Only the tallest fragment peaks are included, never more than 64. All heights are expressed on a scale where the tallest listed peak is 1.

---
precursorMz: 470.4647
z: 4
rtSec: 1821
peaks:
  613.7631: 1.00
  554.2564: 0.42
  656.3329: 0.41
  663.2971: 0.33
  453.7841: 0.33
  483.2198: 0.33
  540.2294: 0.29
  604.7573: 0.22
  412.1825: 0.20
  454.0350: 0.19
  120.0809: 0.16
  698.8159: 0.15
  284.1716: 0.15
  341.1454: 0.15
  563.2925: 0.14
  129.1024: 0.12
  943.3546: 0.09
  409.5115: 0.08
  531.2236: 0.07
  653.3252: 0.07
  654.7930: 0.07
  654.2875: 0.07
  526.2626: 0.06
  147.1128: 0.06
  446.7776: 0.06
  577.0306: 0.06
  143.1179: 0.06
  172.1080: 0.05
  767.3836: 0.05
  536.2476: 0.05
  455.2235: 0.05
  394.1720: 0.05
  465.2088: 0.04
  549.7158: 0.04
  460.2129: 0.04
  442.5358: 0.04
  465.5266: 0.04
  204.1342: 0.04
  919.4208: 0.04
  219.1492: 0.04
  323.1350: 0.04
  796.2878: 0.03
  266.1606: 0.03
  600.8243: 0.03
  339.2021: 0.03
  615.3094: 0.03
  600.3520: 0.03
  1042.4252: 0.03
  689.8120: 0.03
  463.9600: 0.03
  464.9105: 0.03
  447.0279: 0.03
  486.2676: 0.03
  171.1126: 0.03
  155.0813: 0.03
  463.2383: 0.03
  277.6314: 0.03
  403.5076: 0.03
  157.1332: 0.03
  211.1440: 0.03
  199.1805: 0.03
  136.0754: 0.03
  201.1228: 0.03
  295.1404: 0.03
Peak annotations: y1+ = 147.1128, y2+ = 284.1716, y7+ = 919.4208, y7++ = 460.2129, y8++ = 540.2294, y9++ = 613.7631, y9+++ = 409.5115, y10++ = 663.2971, y10+++ = 442.5358, y11++ = 698.8159, b2+ = 155.0813, b4+ = 341.1454, b5+ = 412.1825, b6+ = 483.2198, b7+ = 554.2564, b8+ = 653.3252, y1-H2O+ = 129.1024, y2-H2O+ = 266.1606, y8-H2O++ = 531.2236, y9-H2O++ = 604.7573, y10-H2O++ = 654.2875, y11-H2O++ = 689.8120, b4-H2O+ = 323.1350, b5-H2O+ = 394.1720, b6-H2O+ = 465.2088, b7-H2O+ = 536.2476, a6+ = 455.2235, a7+ = 526.2626, internal AV-CO = 143.1179, internal AV = 171.1126, imm(F) = 120.0809, y10-H2O++ isotope = 654.7930
Suggested sequence: PGGEAAAVFC(cam)C(cam)GFRDHK (confident, 99%)
Modifications: carbamidomethylation on C10 and carbamidomethylation on C11
Molecular formula: C80H119N25O24S2
Calculated monoisotopic mass: 1877.8301 Da
Precursor error: -0.2 ppm
Backbone bonds with an ion: 10 of 16
Observed mass: 1877.830 Da
Residues whose order the peaks leave open: P1-G2, G3-E4, C11-D15

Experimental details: Sample conditions: run type: standard. These are HCD spectra. These are synthetic peptides, not a digest.